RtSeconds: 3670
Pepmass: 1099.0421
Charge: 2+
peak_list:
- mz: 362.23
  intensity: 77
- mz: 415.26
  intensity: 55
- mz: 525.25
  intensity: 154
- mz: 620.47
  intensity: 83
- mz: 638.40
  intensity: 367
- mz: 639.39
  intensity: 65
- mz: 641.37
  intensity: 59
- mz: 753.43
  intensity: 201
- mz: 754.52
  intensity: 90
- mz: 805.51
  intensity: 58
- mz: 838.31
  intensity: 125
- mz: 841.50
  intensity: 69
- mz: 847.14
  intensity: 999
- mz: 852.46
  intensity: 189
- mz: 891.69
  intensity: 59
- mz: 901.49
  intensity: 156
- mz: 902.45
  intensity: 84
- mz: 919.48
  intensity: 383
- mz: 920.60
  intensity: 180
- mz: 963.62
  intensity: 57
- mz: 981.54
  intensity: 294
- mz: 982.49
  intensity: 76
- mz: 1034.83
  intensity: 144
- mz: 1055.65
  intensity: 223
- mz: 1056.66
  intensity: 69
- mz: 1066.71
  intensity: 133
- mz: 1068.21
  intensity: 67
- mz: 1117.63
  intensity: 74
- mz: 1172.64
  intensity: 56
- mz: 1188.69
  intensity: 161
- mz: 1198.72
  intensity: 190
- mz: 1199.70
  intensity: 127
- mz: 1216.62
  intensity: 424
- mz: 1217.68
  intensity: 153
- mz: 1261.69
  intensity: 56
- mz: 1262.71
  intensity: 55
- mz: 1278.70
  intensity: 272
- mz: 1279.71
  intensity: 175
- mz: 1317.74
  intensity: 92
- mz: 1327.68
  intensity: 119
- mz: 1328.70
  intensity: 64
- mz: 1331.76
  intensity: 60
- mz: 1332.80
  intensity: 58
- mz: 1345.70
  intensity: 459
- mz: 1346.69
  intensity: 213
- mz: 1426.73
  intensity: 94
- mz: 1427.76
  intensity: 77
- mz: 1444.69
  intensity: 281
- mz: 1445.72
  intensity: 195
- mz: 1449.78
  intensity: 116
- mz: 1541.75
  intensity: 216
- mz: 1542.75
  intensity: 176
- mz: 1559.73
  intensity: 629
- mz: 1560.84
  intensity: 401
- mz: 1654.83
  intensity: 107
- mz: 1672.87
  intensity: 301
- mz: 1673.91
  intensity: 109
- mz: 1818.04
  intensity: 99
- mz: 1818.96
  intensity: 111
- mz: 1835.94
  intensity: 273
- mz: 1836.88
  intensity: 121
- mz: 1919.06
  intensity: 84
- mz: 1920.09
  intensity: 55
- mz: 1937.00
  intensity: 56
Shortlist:
1. EIFDSRGNPTVEVDLYTNK (0.99)
Mods: none
Chemical formula: C96H149N25O34
Monoisotopic mass: 2196.0699 Da
Error: -0.1 ppm
Backbone bonds with an ion: 12 of 18
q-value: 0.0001
Matched peaks: 525.25 [y4] | 638.40 [y5] | 753.43 [y6] | 852.46 [y7] | 981.54 [y8] | 1278.70 [y11] | 1449.78 [y13] | 847.14 [y15++] | 1034.83 [y18++] | 805.51 [b7] | 919.48 [b8] | 1117.63 [b10] | 1216.62 [b11] | 1345.70 [b12] | 1444.69 [b13] | 1559.73 [b14] | 1672.87 [b15] | 1835.94 [b16] | 620.47 [y5-H2O] | 963.62 [y8-H2O] | 1261.69 [y11-NH3] | 901.49 [b8-H2O] | 1198.72 [b11-H2O] | 1327.68 [b12-H2O] | 1426.73 [b13-H2O] | 1541.75 [b14-H2O] | 1654.83 [b15-H2O] | 1818.04 [b16-H2O] | 1919.06 [b17-H2O] | 1188.69 [a11] | 639.39 [y5 isotope] | 754.52 [y6 isotope] | 920.60 [b8 isotope] | 982.49 [y8 isotope] | 1199.70 [b11-H2O isotope] | 1217.68 [b11 isotope] | 1262.71 [y11-NH3 isotope] | 1279.71 [y11 isotope] | 1346.69 [b12 isotope] | 1445.72 [b13 isotope] | 1560.84 [b14 isotope] | 1673.91 [b15 isotope] | 1818.96 [b16-H2O isotope] | 1836.88 [b16 isotope]

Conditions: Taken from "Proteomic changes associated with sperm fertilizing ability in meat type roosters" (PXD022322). The sample was taken from Gallus gallus. The sample: material: spermatozoa. The protease here was trypsin. MS used: LTQ Orbitrap Velos. Low-resolution MS/MS; allow 0.5 m/z on fragment masses.